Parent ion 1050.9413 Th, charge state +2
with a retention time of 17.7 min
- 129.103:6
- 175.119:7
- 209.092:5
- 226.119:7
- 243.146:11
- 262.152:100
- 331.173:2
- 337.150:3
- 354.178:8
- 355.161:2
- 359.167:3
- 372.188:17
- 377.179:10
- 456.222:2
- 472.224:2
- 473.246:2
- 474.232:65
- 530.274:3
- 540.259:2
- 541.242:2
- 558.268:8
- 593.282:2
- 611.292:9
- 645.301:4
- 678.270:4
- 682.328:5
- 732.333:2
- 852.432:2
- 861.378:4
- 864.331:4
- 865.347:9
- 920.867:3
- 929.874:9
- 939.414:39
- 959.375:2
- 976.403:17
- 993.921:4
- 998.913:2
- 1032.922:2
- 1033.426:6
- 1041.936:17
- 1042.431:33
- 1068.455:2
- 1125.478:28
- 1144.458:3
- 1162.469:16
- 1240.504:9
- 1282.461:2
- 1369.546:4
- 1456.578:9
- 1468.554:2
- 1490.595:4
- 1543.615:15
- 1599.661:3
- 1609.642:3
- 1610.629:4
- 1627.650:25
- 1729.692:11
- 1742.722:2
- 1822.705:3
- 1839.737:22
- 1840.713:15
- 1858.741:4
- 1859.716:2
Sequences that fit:
  NKEWSSEDGEPC[+57.0215]AHPN[+0.9840]SR (secure, 99%)
Monoisotopic mass: 2099.8603 Da | Mass error: +3.7 ppm | Intensity explained: 94% | Cleavages seen: 16 of 17 | Source protein: Phosphoenolpyruvate carboxykinase, cytosolic [GTP] (PCK1, P35558) | Position in protein: 388-405
Annotation: 175.119 [y1], 226.119 [b2-NH3], 243.146 [b2], 262.152 [y2], 354.178 [b3-H2O], 355.161 [b3-NH3], 359.167 [y3-H2O], 372.188 [b3], 377.179 [y3], 456.222 [y4-H2O], 474.232 [y4], 530.274 [a4], 540.259 [b4-H2O], 541.242 [b4-NH3], 558.268 [b4], 593.282 [y5-H2O], 611.292 [y5], 645.301 [b5], 678.270 [internal PC[+57.0215]AHPN[+0.9840]], 682.328 [y6], 732.333 [b6], 861.378 [b7], 865.347 [y15^2], 920.867 [y16-H2O^2], 929.874 [y16^2], 939.414 [y8], 959.375 [b8-NH3], 976.403 [b8], 993.921 [y17^2], 1033.426 [b9], 1041.936 [prec-H2O^2], 1042.431 [prec-NH3^2], 1068.455 [y9], 1125.478 [y10], 1144.458 [b10-H2O], 1162.469 [b10], 1240.504 [y11], 1369.546 [y12], 1456.578 [y13], 1490.595 [b13], 1543.615 [y14], 1599.661 [a14], 1609.642 [b14-H2O], 1610.629 [b14-NH3], 1627.650 [b14], 1729.692 [y15], 1822.705 [b16-NH3], 1839.737 [b16], 1840.713 [y16-H2O], 1858.741 [y16]

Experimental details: Sampled organism(s): Homo sapiens. Protease for the digest: trypsin. Mass spectrometer Q Exactive, fragmentation HCD.